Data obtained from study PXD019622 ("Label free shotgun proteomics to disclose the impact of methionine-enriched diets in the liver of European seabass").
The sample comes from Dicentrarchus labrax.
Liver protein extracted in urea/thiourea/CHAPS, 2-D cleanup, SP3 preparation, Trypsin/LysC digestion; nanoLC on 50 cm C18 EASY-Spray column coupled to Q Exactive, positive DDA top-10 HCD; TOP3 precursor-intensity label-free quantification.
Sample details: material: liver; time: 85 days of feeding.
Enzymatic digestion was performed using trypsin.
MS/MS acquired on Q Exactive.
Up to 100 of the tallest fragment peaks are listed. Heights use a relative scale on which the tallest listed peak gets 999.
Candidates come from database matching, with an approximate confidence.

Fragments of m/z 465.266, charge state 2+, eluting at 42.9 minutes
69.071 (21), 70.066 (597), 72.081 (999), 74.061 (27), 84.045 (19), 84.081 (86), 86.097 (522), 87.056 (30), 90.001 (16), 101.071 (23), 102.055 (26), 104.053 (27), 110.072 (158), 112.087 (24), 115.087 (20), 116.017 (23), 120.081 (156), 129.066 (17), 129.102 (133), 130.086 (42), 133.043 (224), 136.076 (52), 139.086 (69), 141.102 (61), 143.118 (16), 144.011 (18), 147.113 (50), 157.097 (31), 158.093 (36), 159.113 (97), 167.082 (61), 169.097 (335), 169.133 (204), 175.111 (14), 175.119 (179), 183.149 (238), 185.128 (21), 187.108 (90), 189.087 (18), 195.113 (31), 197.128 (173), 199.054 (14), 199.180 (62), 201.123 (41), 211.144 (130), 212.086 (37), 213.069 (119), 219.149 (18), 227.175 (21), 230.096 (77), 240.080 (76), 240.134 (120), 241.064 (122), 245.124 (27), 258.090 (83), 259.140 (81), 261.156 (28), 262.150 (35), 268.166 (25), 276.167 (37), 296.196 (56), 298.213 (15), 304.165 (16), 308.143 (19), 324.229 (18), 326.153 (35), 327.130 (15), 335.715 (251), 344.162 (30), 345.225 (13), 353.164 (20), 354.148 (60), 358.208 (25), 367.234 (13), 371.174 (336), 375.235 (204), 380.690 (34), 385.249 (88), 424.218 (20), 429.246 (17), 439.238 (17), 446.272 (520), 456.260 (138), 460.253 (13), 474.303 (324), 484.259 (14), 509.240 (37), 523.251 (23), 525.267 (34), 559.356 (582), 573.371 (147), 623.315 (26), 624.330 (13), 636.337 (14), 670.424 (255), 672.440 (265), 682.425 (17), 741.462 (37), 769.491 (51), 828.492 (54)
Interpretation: C[+57.0215]PIIAVTR 0.99
Modifications: carbamidomethylation on C1
Elemental formula: C40H72N12O11S
Monoisotopic mass: 928.5164 Da
Intensity explained: 58%
Bond coverage: 7 of 7
Protein match: Pyruvate kinase (pklr, A0A8C4E580)
Protein positions: 563-570
Observed mass: 928.517 Da
Fragment assignments:
y1 +R 175.12
y2 +T 276.17
y3 +V 375.24
y4 +A 446.27
y5 +I 559.36
y6 +I 672.44
y7 +P 769.49
y7²⁺ 385.25
b2 +C[+57.0215]P 258.09
b3 +I 371.17
b4 +I 484.26
y1-NH3 158.09
y2-NH3 259.14
y3-NH3 358.21
y4-NH3 429.25
b2-H2O 240.08
b3-H2O 353.16
a1 133.04
a2 230.10
precursor-H2O²⁺ 456.26
internal PI-CO 183.15
internal IA 185.13
internal II-CO 199.18
internal VT 201.12
internal PI 211.14
internal II 227.18
internal IIA 298.21
internal PII 324.23
imm(P) 70.07
imm(V) 72.08
imm(T) 74.06
imm(L/I) 86.10
imm(R-NH3) 112.09
Probably mixed in: VSAPVVISR (2+), giving b2 187.11, y2 262.15, y4 474.30, y5 573.37, y6 670.42, y7 741.46, y8 828.49